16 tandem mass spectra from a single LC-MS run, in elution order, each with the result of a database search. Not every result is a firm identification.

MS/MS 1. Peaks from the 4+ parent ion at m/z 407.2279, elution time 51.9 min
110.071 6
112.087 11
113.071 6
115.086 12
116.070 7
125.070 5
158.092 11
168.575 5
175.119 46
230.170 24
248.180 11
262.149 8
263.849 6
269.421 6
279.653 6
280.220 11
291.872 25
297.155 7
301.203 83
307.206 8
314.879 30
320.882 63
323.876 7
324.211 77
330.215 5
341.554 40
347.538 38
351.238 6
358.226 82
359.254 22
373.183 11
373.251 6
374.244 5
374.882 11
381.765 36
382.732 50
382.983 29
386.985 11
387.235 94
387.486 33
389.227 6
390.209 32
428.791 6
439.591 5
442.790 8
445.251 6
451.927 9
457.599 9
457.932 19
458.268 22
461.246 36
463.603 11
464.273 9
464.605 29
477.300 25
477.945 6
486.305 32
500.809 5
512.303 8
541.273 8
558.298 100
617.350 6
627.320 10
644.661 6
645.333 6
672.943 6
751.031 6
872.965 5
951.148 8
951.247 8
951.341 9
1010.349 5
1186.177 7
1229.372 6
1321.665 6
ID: [TMT6plex]-K[TMT6plex]GTRS[Phospho]PAQSR
Confidence: 0.80
Alternatives: [TMT6plex]-K[TMT6plex]GT[Phospho]RSPAQSR - 0.15
Protein match: Ion transport domain-containing protein (CHLRE_09g397142v5, A0A2K3DEN8)
Fragment matches (first sequence): imm R-NH3 = 112.087 | y1-NH3 = 158.092 | y1 = 175.119 | intact tag = 230.170 | y2 = 262.149 | y5(2+) = 279.653 | int PAQ = 297.155 | b4(3+) = 301.203 | y3-NH3 = 373.183 | b3(2+) = 373.251 | precursor-H3PO4(4+) = 382.732 | precursor-H3PO4(4+)+i = 382.983 | y3 = 390.209 | b4-NH3(2+) = 442.790 | y4 = 461.246 | y5-NH3 = 541.273 | y5 = 558.298 | y6-H3PO4 = 627.320

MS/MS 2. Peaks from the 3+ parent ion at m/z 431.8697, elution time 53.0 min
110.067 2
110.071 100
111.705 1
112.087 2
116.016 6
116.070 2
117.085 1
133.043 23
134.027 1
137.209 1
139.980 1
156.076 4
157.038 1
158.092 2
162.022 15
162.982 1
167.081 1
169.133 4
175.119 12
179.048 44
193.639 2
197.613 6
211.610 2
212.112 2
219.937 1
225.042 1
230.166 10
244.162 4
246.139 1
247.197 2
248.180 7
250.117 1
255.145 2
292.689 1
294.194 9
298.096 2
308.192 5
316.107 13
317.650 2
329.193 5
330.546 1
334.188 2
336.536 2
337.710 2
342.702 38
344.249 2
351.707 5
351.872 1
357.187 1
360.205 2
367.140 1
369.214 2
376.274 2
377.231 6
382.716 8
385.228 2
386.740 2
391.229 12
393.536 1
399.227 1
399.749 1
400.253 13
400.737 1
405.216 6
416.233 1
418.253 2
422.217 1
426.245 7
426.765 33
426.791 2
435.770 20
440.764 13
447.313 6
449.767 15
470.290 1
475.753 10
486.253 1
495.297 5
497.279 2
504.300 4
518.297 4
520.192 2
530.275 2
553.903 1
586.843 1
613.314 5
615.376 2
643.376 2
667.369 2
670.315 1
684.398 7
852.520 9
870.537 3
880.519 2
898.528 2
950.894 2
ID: [TMT6plex]-RTQS[Phospho]PVHC[Carbamidomethyl]
Confidence: 0.80
Fragment matches: imm H = 110.071 | imm R-NH3 = 112.087 | imm C(cam) = 133.043 | y1 = 179.048 | b1(2+) = 193.639 | b2(2+) = 244.162 | y2-H2O = 298.096 | b3(2+) = 308.192 | y2 = 316.107 | int PVH = 334.188 | b4-H3PO4(2+) = 342.702 | b5-H3PO4(2+) = 391.229 | b6-H3PO4(2+) = 440.764 | b2-NH3 = 470.290 | b3 = 615.376 | b4-H3PO4 = 684.398 | b6-H3PO4 = 880.519

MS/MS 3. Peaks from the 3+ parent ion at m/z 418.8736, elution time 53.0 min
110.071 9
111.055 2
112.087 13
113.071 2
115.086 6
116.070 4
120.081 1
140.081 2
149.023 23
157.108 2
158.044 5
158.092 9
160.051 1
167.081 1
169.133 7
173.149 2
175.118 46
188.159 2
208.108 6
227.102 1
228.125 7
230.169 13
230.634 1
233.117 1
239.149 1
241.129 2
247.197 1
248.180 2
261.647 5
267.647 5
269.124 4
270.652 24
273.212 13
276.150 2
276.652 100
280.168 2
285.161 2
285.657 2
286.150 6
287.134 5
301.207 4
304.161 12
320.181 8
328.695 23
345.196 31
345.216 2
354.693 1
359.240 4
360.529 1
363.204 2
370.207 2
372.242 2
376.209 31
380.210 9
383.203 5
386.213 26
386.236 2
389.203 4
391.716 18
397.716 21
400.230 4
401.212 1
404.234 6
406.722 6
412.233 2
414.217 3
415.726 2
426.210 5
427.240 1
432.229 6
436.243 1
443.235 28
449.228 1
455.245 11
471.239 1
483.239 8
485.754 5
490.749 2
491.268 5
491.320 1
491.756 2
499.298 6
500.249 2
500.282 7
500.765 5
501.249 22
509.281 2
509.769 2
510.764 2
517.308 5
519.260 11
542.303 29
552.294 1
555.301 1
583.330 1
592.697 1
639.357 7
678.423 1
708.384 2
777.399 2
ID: [TMT6plex]-DSS[Phospho]PVRER
Confidence: 0.99
Calculated mass: 1253.5968 Da
Protein match: mitogen-activated protein kinase kinase kinase (CHLRE_17g728700v5, A0A2K3CQT2)
Fragment matches: imm R-NH3 = 112.087 | y1-H2O = 157.108 | y1-NH3 = 158.092 | y1 = 175.118 | intact tag = 230.169 | y3(2+) = 230.634 | y4(2+) = 280.168 | y2-H2O = 286.150 | y2-NH3 = 287.134 | y2 = 304.161 | y5-NH3(2+) = 320.181 | y5(2+) = 328.695 | b1 = 345.196 | y6-H3PO4(2+) = 363.204 | precursor-H3PO4(3+) = 386.213 | a2 = 404.234 | y7-H3PO4(2+) = 406.722 | b2-H2O = 414.217 | b6-H3PO4(2+) = 427.240 | b2 = 432.229 | y3-NH3 = 443.235 | b7-H3PO4(2+) = 491.756 | b3-H3PO4 = 501.249 | y4-NH3 = 542.303 | y5-NH3 = 639.357

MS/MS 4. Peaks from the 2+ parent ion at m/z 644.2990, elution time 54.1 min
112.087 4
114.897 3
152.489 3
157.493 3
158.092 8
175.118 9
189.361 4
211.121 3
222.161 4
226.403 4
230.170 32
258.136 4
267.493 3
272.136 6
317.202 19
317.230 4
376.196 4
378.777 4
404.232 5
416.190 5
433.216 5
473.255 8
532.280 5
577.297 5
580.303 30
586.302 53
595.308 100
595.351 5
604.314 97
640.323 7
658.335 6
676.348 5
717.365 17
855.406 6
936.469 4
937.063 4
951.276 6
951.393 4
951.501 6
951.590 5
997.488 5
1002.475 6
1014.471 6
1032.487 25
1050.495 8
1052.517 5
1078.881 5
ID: [TMT6plex]-SSS[Phospho]GQVGSGGR
Confidence: 0.95
Calculated mass: 1286.5819 Da
Protein match: OTU domain-containing protein (CHLRE_09g392250v5, A0A2K3DDE7)
Fragment matches: imm R-NH3 = 112.087 | y1-NH3 = 158.092 | y1 = 175.118 | intact tag = 230.170 | y6-NH3(2+) = 258.136 | y3-NH3 = 272.136 | b1 = 317.202 | y4 = 376.196 | b2 = 404.232 | y5-NH3 = 416.190 | y5 = 433.216 | b3-H3PO4 = 473.255 | y6 = 532.280 | precursor-H3PO4(2+) = 595.308 | b5-H3PO4 = 658.335 | y8 = 717.365

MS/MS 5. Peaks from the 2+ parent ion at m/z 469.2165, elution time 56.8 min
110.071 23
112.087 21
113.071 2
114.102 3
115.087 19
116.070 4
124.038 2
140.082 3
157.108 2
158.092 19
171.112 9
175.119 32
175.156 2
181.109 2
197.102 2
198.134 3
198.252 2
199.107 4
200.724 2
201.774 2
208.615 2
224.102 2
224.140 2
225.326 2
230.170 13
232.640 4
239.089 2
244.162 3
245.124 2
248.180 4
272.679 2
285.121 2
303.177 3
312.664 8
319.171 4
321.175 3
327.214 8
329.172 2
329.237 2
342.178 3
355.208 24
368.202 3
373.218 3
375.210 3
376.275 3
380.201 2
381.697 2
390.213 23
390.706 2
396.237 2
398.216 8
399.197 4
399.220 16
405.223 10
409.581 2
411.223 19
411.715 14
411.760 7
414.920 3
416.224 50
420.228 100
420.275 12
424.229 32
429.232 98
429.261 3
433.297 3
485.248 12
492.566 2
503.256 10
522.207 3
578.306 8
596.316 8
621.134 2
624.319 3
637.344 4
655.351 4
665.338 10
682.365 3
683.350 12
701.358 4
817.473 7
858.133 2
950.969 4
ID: [Acetyl]-RAAGST[Phospho]PR
Confidence: 0.30
Alternatives: [Acetyl]-RAAGS[Phospho]TPR - 0.05
Fragment matches (first sequence): imm R-NH3 = 112.087 | y1-H2O = 157.108 | y1-NH3 = 158.092 | y1 = 175.119 | y7-H3PO4(2+) = 321.175 | y3-H3PO4 = 355.208 | b4-H2O = 380.201 | b4 = 398.216 | precursor-H3PO4(2+) = 420.228 | b5 = 485.248 | y4-H2O = 522.207 | b7-H3PO4 = 665.338

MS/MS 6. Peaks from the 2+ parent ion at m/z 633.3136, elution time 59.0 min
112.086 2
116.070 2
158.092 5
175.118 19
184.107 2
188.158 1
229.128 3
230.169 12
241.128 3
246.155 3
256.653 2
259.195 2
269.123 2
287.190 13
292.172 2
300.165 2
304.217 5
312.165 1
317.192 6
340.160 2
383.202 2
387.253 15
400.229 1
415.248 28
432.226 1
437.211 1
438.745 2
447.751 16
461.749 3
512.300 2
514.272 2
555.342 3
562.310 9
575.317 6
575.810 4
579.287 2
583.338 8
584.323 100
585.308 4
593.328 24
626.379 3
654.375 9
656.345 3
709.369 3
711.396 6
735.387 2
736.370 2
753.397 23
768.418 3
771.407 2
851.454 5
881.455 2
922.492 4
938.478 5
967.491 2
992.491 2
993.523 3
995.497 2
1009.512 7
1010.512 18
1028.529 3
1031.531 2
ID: [TMT6plex]-GQPAAGGT[Phospho]AAR
Confidence: 0.99
Calculated mass: 1264.6128 Da
Fragment matches: imm R-NH3 = 112.086 | y1-NH3 = 158.092 | y1 = 175.118 | y2-NH3 = 229.128 | intact tag = 230.169 | y2 = 246.155 | a1 = 259.195 | b1 = 287.190 | y3-NH3 = 300.165 | y3 = 317.192 | a2 = 387.253 | y4-H3PO4 = 400.229 | b2 = 415.248 | b3 = 512.300 | y6-H3PO4 = 514.272 | a4 = 555.342 | b4 = 583.338 | precursor-H3PO4(2+) = 584.323 | y7-H3PO4 = 585.308 | a5 = 626.379 | b5 = 654.375 | y8-H3PO4 = 656.345 | b6 = 711.396 | y9-H3PO4 = 753.397 | b7 = 768.418 | b8-H3PO4 = 851.454 | y10-H3PO4 = 881.455 | b9-H3PO4 = 922.492 | b10-H3PO4 = 993.523

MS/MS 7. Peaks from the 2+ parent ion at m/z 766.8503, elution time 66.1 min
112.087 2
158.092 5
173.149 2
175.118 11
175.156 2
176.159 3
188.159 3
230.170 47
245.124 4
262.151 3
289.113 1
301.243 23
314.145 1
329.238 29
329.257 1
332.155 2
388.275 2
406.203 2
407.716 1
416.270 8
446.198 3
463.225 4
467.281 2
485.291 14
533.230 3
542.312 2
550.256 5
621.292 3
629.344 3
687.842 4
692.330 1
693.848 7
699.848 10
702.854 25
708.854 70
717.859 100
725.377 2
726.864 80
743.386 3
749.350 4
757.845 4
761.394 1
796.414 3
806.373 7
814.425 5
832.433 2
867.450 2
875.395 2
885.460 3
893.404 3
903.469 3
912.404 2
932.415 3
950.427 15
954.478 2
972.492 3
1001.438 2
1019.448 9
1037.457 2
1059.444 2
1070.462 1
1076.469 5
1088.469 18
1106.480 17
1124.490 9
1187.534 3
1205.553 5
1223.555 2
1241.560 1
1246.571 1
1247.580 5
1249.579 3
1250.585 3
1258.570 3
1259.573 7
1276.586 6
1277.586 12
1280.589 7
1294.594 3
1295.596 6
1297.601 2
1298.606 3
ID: [TMT6plex]-VSS[Phospho]GSGGAASGGSSR
Confidence: 0.95
Calculated mass: 1531.6831 Da
Protein match: Cyclic nucleotide-binding domain-containing protein (CHLRE_08g367950v5, A0A2K3DH11)
Fragment matches: imm R-NH3 = 112.087 | y1-NH3 = 158.092 | y1 = 175.118 | intact tag = 230.170 | y2-NH3 = 245.124 | y2 = 262.151 | int SGGS = 289.113 | a1 = 301.243 | b1 = 329.238 | y3-NH3 = 332.155 | a2 = 388.275 | y4 = 406.203 | b2 = 416.270 | y5-NH3 = 446.198 | y5 = 463.225 | b3-H3PO4 = 485.291 | y6-NH3 = 533.230 | b4-H3PO4 = 542.312 | y6 = 550.256 | y7 = 621.292 | b5-H3PO4 = 629.344 | y8 = 692.330 | precursor-H3PO4(2+) = 717.859 | b7-H3PO4 = 743.386 | y9 = 749.350 | precursor-H2O(2+) = 757.845 | y10 = 806.373 | b8-H3PO4 = 814.425 | y11-H2O = 875.395 | b9-H3PO4 = 885.460 | y11 = 893.404 | b8 = 912.404 | y12-H2O = 932.415 | y12 = 950.427 | b10-H3PO4 = 972.492 | y13-H3PO4 = 1019.448 | b10 = 1070.462 | y14-H3PO4 = 1106.480

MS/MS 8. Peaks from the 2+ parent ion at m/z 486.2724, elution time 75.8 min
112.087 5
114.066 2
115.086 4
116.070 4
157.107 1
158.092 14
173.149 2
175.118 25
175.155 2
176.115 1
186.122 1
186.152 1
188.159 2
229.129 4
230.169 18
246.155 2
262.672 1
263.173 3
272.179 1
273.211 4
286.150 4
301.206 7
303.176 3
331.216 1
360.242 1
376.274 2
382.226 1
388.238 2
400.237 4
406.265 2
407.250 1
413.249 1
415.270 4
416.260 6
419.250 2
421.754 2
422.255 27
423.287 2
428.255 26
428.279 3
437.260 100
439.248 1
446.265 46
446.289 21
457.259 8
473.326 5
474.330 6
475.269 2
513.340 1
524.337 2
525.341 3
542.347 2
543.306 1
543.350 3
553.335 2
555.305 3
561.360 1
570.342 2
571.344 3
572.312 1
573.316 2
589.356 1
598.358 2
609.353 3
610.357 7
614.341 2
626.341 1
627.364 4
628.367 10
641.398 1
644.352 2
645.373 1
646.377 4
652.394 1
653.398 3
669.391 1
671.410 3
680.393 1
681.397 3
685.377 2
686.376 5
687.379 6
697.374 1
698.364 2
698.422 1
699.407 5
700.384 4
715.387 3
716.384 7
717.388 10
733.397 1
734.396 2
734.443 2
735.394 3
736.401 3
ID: [Acetyl]-LNARGATAR
Confidence: 0.30
Fragment matches: imm R-NH3 = 112.087 | y1-H2O = 157.107 | y1-NH3 = 158.092 | y1 = 175.118 | y2-NH3 = 229.129 | y2 = 246.155 | y4-H2O = 400.237 | y5-H2O = 457.259 | y5 = 475.269 | y6-NH3 = 614.341 | y7-NH3 = 685.377

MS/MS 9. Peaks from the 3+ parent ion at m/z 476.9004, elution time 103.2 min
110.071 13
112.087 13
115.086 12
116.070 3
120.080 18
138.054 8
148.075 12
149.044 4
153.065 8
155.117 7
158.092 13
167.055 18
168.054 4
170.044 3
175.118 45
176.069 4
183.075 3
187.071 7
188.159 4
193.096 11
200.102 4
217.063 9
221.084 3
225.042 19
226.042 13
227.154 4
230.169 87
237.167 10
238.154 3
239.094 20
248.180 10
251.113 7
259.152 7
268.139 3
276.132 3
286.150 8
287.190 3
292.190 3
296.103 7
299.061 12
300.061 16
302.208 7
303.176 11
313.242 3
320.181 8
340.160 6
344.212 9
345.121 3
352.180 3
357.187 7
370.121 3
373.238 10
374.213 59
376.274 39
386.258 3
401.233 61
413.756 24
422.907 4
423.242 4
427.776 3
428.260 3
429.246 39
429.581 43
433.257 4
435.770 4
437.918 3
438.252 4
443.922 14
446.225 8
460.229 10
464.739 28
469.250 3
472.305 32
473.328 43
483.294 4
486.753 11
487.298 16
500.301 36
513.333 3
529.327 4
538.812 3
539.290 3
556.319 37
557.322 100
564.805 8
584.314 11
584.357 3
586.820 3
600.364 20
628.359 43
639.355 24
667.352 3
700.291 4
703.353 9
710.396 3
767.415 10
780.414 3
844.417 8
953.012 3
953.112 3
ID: [TMT6plex]-GGGVGAM[Oxidation]S[Phospho]IAQR
Confidence: 0.99
Calculated mass: 1427.6795 Da
Protein match: Dynein regulatory complex subunit 7 (CHLRE_14g612700v5, A0A2K3CXC4)
Fragment matches: imm R-NH3 = 112.087 | y1-NH3 = 158.092 | y1 = 175.118 | intact tag = 230.169 | y2-NH3 = 286.150 | b1 = 287.190 | y2 = 303.176 | b2 = 344.212 | y6-H3PO4(2+) = 352.180 | y3-NH3 = 357.187 | a3 = 373.238 | y3 = 374.213 | b3 = 401.233 | a4 = 472.305 | y4 = 487.298 | b4 = 500.301 | a5 = 529.327 | y5-H3PO4 = 556.319 | b5 = 557.322 | a6 = 600.364 | b6 = 628.359 | y6-H3PO4 = 703.353 | b8-H3PO4 = 844.417

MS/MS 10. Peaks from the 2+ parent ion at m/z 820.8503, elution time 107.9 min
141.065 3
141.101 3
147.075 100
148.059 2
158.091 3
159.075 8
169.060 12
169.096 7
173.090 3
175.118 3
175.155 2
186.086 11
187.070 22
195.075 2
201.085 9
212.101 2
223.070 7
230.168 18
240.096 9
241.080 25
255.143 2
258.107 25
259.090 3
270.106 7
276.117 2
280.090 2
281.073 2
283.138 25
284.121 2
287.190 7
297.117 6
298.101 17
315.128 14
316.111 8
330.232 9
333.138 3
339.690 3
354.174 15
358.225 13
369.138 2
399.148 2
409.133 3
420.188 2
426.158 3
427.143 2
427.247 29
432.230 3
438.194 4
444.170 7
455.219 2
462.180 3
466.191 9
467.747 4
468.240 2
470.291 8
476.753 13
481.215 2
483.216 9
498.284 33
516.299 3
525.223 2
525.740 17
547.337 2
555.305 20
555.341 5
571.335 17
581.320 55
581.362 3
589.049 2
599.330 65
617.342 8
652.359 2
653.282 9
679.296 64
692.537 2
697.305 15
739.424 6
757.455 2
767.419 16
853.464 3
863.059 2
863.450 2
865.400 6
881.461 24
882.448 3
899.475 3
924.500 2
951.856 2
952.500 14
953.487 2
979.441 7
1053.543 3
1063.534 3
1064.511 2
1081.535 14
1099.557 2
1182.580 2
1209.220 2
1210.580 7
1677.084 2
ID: [TMT6plex]-GAS[Phospho]ATPANAEEGEQ
Confidence: 0.99
Calculated mass: 1639.6930 Da
Protein match: Calcium-dependent protein kinase (CHLRE_19g750597v5, A0A2K3CND8)
Fragment matches: int PA-CO = 141.101 | y1 = 147.075 | int AN-CO = 158.091 | int EG-CO = 159.075 | int EG-H2O = 169.060 | int PA = 169.096 | int AT = 173.090 | int AN = 186.086 | int EG = 187.070 | int AE = 201.085 | intact tag = 230.168 | y2-H2O = 258.107 | y2-NH3 = 259.090 | y2 = 276.117 | int PAN = 283.138 | b1 = 287.190 | y3-H2O = 315.128 | y3-NH3 = 316.111 | a2 = 330.232 | y3 = 333.138 | int PANA = 354.174 | b2 = 358.225 | b3-H3PO4 = 427.247 | y4-H2O = 444.170 | y4 = 462.180 | int PANAE = 483.216 | b4-H3PO4 = 498.284 | b3 = 525.223 | b5-H3PO4 = 599.330 | b5-H2O = 679.296 | b5 = 697.305 | b7-H3PO4 = 767.419 | b7 = 865.400 | b8-H3PO4 = 881.461 | b9-H3PO4 = 952.500 | b8 = 979.441 | b10-H3PO4 = 1081.535 | b11-H3PO4 = 1210.580

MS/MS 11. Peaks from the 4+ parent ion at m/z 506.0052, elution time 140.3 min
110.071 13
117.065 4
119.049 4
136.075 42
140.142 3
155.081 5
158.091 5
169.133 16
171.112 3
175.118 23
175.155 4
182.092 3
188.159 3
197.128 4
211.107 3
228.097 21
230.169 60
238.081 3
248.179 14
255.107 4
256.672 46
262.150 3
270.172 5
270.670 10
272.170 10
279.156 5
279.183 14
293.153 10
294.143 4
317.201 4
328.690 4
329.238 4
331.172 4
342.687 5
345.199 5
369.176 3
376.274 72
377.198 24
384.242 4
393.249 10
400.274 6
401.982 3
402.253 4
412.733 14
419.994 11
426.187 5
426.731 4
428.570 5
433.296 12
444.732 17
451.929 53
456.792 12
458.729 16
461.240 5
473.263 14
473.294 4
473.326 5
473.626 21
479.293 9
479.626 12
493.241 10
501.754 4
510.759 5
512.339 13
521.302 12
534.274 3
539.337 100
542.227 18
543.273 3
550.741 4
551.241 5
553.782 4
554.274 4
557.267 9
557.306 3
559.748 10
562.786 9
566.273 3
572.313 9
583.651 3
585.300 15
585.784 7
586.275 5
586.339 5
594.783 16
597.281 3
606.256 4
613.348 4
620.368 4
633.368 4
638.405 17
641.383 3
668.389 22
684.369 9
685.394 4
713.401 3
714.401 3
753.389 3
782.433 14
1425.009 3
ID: [TMT6plex]-AM[Oxidation]HVS[Phospho]YSQGPVYK[TMT6plex]
Confidence: 0.99
Calculated mass: 2019.9895 Da
Protein match: Uncharacterized protein (CHLRE_06g261900v5, A8HXB8)
Fragment matches: imm H = 110.071 | imm Y = 136.075 | intact tag = 230.169 | y2(2+) = 270.172 | b3(2+) = 293.153 | b4(2+) = 342.687 | y1 = 376.274 | b5-H3PO4(2+) = 377.198 | b2-CH4SO = 384.242 | b5(2+) = 426.187 | b6-H3PO4(2+) = 458.729 | b3-CH4SO = 521.302 | y2 = 539.337 | b7-H2O(2+) = 542.227 | a3 = 557.306 | b8-H3PO4(2+) = 566.273 | b3 = 585.300 | b9-H3PO4(2+) = 594.783 | b8-H2O(2+) = 606.256 | b4-CH4SO = 620.368 | y3 = 638.405 | b4 = 684.369 | b5-H3PO4 = 753.389

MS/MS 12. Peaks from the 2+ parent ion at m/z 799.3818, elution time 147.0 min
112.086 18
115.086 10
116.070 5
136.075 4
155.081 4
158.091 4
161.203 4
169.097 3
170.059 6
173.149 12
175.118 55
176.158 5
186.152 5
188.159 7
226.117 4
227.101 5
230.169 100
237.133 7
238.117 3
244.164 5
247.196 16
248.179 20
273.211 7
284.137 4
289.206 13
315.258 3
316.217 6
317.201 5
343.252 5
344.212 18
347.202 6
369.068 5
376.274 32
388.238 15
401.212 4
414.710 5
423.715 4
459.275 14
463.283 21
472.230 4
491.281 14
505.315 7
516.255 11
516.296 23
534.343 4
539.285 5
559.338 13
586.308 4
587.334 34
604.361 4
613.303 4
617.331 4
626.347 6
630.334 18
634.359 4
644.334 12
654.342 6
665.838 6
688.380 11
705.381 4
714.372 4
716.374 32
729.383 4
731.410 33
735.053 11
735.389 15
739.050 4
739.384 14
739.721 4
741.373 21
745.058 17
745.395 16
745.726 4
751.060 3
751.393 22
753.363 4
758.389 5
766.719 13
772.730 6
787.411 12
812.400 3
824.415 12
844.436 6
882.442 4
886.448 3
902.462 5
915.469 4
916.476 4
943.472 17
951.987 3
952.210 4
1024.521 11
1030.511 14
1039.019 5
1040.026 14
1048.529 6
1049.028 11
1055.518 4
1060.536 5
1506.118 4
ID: [TMT6plex]-SAAGAS[Phospho]AVDGAAQGR
Confidence: 0.60
Fragment matches: imm R-NH3 = 112.086 | y1-NH3 = 158.091 | y1 = 175.118 | intact tag = 230.169 | a1 = 289.206 | b1 = 317.201 | b2 = 388.238 | b3 = 459.275 | b4 = 516.296 | a5 = 559.338 | b5 = 587.334

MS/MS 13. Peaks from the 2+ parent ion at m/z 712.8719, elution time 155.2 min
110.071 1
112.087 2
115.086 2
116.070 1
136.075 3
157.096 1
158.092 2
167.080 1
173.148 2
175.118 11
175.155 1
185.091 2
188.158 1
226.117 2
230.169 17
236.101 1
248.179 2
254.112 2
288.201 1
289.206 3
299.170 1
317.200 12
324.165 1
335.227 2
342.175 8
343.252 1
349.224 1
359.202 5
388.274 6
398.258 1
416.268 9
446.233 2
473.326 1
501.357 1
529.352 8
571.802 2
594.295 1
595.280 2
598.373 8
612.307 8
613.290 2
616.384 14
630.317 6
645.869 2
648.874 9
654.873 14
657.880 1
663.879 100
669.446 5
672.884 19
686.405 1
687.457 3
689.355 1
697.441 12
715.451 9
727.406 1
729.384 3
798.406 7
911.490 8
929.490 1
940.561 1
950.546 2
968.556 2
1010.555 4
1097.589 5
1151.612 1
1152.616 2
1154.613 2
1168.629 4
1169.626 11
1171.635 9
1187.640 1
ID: unidentified

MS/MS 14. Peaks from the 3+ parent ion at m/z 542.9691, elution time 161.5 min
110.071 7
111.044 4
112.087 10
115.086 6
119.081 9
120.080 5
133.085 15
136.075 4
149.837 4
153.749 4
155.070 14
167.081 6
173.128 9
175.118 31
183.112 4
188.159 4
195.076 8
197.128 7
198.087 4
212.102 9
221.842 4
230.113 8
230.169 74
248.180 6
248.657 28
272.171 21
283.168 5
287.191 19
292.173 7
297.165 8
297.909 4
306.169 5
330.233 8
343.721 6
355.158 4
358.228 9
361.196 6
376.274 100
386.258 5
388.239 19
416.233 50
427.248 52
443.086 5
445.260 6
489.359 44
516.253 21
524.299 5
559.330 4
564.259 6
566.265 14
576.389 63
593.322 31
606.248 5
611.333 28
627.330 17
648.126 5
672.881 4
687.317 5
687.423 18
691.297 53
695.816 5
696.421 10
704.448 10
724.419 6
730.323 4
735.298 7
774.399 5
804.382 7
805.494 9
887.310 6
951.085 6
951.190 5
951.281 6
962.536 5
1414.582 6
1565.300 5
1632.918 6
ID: [TMT6plex]-GAS[Phospho]PSLTQSIK[TMT6plex]
Confidence: 0.98
Calculated mass: 1625.8795 Da
Protein match: Uncharacterized protein (CHLRE_01g022750v5, A0A2K3E663)
Fragment matches: int TQ-H2O = 212.102 | int TQ = 230.113 | intact tag = 230.169 | b1 = 287.191 | a2 = 330.233 | y4-H2O(2+) = 343.721 | b2 = 358.228 | y1 = 376.274 | b3-H3PO4 = 427.248 | y2 = 489.359 | b4-H3PO4 = 524.299 | y3 = 576.389 | b5-H3PO4 = 611.333 | y4-NH3 = 687.423 | b5-H2O = 691.297 | y4 = 704.448 | b6-H3PO4 = 724.419 | b6-H2O = 804.382 | y5 = 805.494

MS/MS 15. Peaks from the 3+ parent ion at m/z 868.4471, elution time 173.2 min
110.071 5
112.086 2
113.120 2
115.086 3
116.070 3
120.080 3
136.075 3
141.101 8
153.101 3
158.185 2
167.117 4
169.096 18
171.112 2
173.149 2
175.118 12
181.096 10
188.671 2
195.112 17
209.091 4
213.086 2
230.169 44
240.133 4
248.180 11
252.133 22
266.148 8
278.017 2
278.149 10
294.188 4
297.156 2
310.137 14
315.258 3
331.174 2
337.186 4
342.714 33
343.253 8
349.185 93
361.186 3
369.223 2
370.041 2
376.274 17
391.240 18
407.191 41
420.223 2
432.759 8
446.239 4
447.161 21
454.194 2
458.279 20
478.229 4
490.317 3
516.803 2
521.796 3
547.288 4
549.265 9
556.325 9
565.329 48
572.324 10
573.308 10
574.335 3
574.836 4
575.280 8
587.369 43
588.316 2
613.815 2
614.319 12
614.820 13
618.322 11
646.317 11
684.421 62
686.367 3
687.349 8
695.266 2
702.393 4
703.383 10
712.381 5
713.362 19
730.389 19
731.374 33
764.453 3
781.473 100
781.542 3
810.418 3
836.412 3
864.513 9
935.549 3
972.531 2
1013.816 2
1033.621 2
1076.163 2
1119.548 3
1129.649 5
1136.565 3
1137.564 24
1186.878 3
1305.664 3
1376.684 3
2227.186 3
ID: unidentified

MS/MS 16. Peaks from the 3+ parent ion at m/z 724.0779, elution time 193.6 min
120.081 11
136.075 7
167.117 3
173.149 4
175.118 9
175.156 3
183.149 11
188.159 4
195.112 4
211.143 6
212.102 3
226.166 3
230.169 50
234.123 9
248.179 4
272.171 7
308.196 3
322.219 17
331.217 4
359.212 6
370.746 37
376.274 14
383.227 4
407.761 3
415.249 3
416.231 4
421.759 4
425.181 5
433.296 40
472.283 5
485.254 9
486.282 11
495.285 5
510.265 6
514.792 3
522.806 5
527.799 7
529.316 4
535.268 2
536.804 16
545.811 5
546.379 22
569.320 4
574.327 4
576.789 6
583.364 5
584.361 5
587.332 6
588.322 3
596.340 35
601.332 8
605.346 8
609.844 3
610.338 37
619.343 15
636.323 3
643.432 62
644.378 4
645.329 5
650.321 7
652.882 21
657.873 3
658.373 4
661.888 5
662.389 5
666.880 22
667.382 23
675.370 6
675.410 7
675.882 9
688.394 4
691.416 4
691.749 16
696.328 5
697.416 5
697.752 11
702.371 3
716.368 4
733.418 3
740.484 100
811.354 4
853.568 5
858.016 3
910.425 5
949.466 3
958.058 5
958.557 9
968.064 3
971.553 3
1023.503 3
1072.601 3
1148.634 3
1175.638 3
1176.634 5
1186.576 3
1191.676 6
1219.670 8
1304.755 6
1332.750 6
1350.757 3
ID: [TMT6plex]-EGS[Phospho]K[TMT6plex]ETFLPPLGK[TMT6plex]
Confidence: 0.98
Calculated mass: 2169.2055 Da
Protein match: Uncharacterized protein (CHLRE_12g489250v5, A0A2K3D268)
Fragment matches: imm F = 120.081 | int PP-CO = 167.117 | int LP-CO = 183.149 | int PP = 195.112 | int LP = 211.143 | intact tag = 230.169 | int LPP = 308.196 | y4(2+) = 322.219 | a1 = 331.217 | b1 = 359.212 | y5(2+) = 370.746 | y1 = 376.274 | b2 = 416.231 | b4-H3PO4(2+) = 421.759 | y2 = 433.296 | b3-H3PO4 = 485.254 | b5-H3PO4(2+) = 486.282 | b5(2+) = 535.268 | b6-H3PO4(2+) = 536.804 | y3 = 546.379 | b6-H2O(2+) = 576.789 | b7-H3PO4(2+) = 610.338 | y4 = 643.432 | b7-H2O(2+) = 650.321 | b8-H3PO4(2+) = 666.880 | b8-H3PO4(2+)+i = 667.382 | precursor-H3PO4(3+) = 691.416 | y5 = 740.484 | y6 = 853.568 | b5-H3PO4 = 971.553 | b6-H3PO4 = 1072.601 | b7-H3PO4 = 1219.670 | b8-H3PO4 = 1332.750

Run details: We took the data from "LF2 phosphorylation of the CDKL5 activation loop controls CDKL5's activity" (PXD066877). Organism(s): Chlamydomonas reinhardtii. The sample: method: TMT 6-plex, Q Exactive Plus. The protease used was trypsin. Fragmentation | HCD.